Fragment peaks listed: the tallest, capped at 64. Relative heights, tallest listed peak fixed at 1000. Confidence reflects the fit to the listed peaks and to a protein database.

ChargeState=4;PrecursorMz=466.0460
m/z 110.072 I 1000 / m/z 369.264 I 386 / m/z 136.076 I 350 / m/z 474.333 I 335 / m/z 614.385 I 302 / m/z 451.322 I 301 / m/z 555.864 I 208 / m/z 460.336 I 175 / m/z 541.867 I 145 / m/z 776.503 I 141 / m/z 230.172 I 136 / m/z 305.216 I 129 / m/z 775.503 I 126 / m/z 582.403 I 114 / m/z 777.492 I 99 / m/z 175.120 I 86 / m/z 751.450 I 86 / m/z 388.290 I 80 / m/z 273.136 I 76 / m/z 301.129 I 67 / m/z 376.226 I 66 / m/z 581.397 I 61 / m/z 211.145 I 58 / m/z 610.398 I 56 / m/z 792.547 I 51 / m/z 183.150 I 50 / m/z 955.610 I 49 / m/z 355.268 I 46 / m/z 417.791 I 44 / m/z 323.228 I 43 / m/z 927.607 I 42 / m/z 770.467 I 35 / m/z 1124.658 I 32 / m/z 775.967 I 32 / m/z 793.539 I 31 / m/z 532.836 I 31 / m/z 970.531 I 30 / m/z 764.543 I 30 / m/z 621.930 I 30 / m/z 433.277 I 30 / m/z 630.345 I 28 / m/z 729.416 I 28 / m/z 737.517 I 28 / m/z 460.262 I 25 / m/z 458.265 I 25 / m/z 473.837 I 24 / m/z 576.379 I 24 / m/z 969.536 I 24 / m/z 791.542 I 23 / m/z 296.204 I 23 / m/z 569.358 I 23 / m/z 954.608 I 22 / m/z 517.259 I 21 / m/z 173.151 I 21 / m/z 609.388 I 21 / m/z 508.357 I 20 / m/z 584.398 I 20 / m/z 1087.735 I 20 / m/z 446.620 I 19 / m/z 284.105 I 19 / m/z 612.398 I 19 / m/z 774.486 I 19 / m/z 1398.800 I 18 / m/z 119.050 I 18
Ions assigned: y1 +K[TMTpro] (451.322), y2 +Y (614.385), y3 +H (751.450), y3++ (376.226), y6 +PLY (1124.658), b1 +[TMTpro]-K[TMTpro] (737.517), b1++ (369.264), b2++ +P (417.791), b3++ +L (474.333), b4++ +Y (555.864), int. PL-CO (183.150), int. PL (211.145), int. YH-CO (273.136), int. YH (301.129), immonium H (110.072), immonium Y (136.076), tag ion (305.216)
Ranked matches:
1. [TMTpro]-K[TMTpro]PLYHYK[TMTpro] | very strong
PTMs: a TMTpro tag on the N-terminus, a TMTpro tag on K1 and a TMTpro tag on K7; Calculated monoisotopic mass: 1860.1443 Da; Explained intensity: 62%; Backbone bonds with an ion: 6 of 6; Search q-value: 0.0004; Observed mass: 1860.155 Da

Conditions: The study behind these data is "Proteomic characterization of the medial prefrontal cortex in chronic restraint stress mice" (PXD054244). The sample originates from Mus musculus. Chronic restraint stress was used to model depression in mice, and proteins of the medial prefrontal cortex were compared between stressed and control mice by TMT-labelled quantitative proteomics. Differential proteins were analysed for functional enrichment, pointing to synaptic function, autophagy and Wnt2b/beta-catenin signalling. Conditions of this sample: material: medial prefrontal cortex. Proteolysis was carried out with trypsin. Acquisition was done on Orbitrap Fusion Lumos.